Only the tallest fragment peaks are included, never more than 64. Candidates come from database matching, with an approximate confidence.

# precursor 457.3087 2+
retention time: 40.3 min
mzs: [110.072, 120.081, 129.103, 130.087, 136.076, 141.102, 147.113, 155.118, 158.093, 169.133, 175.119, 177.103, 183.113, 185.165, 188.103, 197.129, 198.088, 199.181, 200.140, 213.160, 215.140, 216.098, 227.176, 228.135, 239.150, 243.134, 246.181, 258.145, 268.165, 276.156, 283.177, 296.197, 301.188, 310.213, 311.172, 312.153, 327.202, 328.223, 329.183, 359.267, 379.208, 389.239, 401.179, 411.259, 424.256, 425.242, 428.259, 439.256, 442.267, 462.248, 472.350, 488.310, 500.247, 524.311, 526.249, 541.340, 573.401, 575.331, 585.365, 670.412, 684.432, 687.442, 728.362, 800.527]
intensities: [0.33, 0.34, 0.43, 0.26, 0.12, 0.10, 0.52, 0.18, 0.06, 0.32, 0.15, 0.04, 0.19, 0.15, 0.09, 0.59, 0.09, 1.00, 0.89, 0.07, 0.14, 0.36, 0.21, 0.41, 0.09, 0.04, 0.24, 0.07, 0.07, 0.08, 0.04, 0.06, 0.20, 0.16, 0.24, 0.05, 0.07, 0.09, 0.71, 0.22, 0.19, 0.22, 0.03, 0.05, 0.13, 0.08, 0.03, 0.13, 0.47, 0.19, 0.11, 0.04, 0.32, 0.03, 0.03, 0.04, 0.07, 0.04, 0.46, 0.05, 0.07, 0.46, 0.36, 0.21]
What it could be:
* IINTLLVK (prob. 99%)
Matched intensity: 43%
Cleavages seen: 7 of 7
Observed mass: 912.603 Da
Matched peaks: 129.103 (y_1-H2O) | 130.087 (y_1-NH3) | 147.113 (y_1) | 199.181 (a_2) | 227.176 (b_2) | 246.181 (y_2) | 310.213 (int(TLL-H2O)) | 311.172 (int(INT-H2O)) | 328.223 (int(TLL)) | 329.183 (int(INT)) | 359.267 (y_3) | 424.256 (b_4-H2O) | 425.242 (b_4-NH3) | 442.267 (b_4) | 472.350 (y_4) | 573.401 (y_5) | 670.412 (y_6-NH3) | 687.442 (y_6) | 800.527 (y_7)
Probable second peptide in the scan: NLVPVLEK (2+), giving 228.135 (b_2) | 276.156 (y_2) | 327.202 (b_3) | 389.239 (y_3) | 488.310 (y_4) | 585.365 (y_5) | 684.432 (y_6)

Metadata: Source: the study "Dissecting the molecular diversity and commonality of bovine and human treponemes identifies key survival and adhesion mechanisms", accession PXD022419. Experimental condition: organism: Treponema pedis; material: cell pellet. Cleavage enzyme: trypsin. Instrument = Q Exactive.